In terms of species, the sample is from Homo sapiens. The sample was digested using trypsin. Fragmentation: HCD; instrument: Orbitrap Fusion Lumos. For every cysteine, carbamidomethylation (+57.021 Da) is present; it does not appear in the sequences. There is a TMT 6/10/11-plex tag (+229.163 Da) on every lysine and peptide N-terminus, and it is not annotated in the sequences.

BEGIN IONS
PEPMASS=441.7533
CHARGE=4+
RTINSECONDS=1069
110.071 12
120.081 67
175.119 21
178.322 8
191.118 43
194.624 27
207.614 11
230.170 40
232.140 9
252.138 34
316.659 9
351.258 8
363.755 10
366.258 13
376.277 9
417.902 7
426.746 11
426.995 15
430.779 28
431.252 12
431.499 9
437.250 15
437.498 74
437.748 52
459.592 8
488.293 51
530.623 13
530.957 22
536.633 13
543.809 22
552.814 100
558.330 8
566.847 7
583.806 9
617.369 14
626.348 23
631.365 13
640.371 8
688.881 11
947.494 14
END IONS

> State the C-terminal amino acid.
It is arginine (R).

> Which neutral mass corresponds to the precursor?
From (m/z − 1.00728) × 4 we get 1762.984 Da.

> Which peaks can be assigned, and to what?
| m/z | ion |
|---|---|
| 175.119 | y1 |
| 232.140 | y2 |
| 194.624 | y3²⁺ |
| 252.138 | y4²⁺ |
| 316.659 | y5²⁺ |
| 566.847 | b5²⁺ |
| 631.365 | b6²⁺ |
| 688.881 | b7²⁺ |
| 459.592 | b7³⁺ |
| 363.755 | b2-NH3²⁺ |
| 558.330 | b5-NH3²⁺ |
| 437.250 | p-H2O⁴⁺ |
| 437.498 | p-NH3⁴⁺ |
| 230.170 | intact tag |
| 437.748 | p-NH3⁴⁺+i |

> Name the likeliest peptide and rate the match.
KRPYEEN(deam)RGR
Conf.: near certain
Other possibilities: -

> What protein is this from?
Heterogeneous nuclear ribonucleoprotein U-like protein 1 (HNRNPUL1, Q9BUJ2), residues 172 to 181.